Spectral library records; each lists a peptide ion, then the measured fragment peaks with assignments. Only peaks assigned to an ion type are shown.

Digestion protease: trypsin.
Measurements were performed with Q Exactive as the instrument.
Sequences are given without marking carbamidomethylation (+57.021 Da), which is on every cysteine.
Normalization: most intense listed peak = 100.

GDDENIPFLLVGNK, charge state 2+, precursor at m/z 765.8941
120.081 33 Imm-F
129.103 24 y(1)-H2O
130.087 5 y(1)-NH3
147.113 17 y(1)
173.056 7 b(2)
217.082 13 int DE-CO
244.093 8 int EN
245.077 45 int DE
245.128 14 int PF
288.083 20 b(3)
318.177 30 y(3)
358.213 36 int IPF
359.120 12 int DEN
399.115 7 b(4)-H2O
417.246 28 y(4)
471.297 27 int IPFL
513.158 9 b(5)-H2O
514.142 9 b(5)-NH3
530.330 15 y(5)
531.169 12 b(5)
570.366 11 int PFLLV
627.226 4 b(6)-NH3
643.414 10 y(6)
644.254 8 b(6)
887.536 100 y(8)
1000.618 9 y(9)
Confidence: high, 99%

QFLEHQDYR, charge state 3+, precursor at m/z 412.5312
86.097 100 Imm-L/I
101.071 30 a(1)
102.055 8 Imm-E
110.072 76 Imm-H
120.081 88 Imm-F
136.076 17 Imm-Y
175.119 23 y(1)
249.098 17 int EH-H2O
258.124 18 b(2)-H2O
267.109 8 int EH
338.182 85 y(2)
371.207 8 b(3)-H2O
381.151 7 int HQD
453.209 13 y(3)
500.250 12 b(4)-H2O
581.268 23 y(4)
718.327 7 y(5)
Confidence: high, 99%

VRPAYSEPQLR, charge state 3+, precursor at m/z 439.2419
102.055 54 Imm-E
120.081 7 b(2)-NH3^2
136.076 71 Imm-Y
141.102 9 int PA-CO
169.097 10 int PA
175.119 27 y(1)
199.071 11 int SE-H2O
217.082 9 int SE
226.119 19 int PQ
239.150 32 b(2)-NH3
256.177 16 b(2)
257.161 7 y(4)^2
288.203 10 y(2)
396.271 7 a(4)
416.262 18 y(3)
424.267 26 b(4)
513.315 100 y(4)
559.336 15 a(5)
587.330 18 b(5)
624.345 8 y(5)-H2O
656.352 23 b(6)-H2O
674.362 15 b(6)
775.410 8 a(7)
803.404 7 b(7)
Confidence: high, 99%

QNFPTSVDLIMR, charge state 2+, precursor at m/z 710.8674
101.071 10 a(1)
120.081 86 Imm-F
171.113 12 int PT-CO
175.119 18 y(1)
199.108 12 int PT
225.098 40 b(2)-H2O
226.082 27 b(2)-NH3
243.109 48 b(2)
306.160 9 y(2)
372.167 13 b(3)-H2O
373.151 8 b(3)-NH3
390.177 14 b(3)
419.244 7 y(3)
532.328 24 y(4)
647.354 19 y(5)
746.422 6 y(6)
833.455 25 y(7)
934.503 27 y(8)
1031.556 100 y(9)
1178.624 20 y(10)
Confidence: high, 99%